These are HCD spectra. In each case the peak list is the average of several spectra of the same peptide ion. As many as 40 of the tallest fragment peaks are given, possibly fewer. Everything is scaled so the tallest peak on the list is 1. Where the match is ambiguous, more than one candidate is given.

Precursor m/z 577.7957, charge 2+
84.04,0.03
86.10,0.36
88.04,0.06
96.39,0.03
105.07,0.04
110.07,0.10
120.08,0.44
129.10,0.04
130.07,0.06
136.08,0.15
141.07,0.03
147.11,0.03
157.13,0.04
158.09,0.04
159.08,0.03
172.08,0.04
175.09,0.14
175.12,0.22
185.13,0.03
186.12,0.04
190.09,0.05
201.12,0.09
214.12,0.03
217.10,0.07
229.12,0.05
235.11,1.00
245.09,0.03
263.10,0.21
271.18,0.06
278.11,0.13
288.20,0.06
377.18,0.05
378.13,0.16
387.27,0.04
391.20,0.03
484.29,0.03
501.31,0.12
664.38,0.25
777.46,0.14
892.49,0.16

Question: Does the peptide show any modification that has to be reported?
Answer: Nope.

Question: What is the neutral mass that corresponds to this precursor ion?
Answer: From (m/z − 1.00728) × 2 we get 1153.577 Da.

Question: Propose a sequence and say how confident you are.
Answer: DFDLYNVIR (prob. 0.99)

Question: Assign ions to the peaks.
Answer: 175.12 [y(1) +R]; 288.20 [y(2) +I]; 387.27 [y(3) +V]; 501.31 [y(4) +N]; 664.38 [y(5) +Y]; 777.46 [y(6) +L]; 892.49 [y(7) +D]; 263.10 [b(2) +DF]; 378.13 [b(3) +D]; 158.09 [y(1)-NH3]; 271.18 [y(2)-NH3]; 484.29 [y(4)-NH3]; 245.09 [b(2)-H2O]; 88.04 [a(1)]; 235.11 [a(2)]; 186.12 [internal-NV-CO]; 201.12 [internal-DL-CO]; 214.12 [internal-NV]; 229.12 [internal-DL]; 278.11 [internal-YN]; 377.18 [internal-YNV]; 391.20 [internal-LYN]; 86.10 [imm. L/I]; 120.08 [imm. F]; 136.08 [imm. Y]

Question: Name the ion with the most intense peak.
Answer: At m/z 235.11: a(2), corresponding to the first 2 residues (DF), charge 1+, minus CO.

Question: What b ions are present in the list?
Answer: b2 and b3.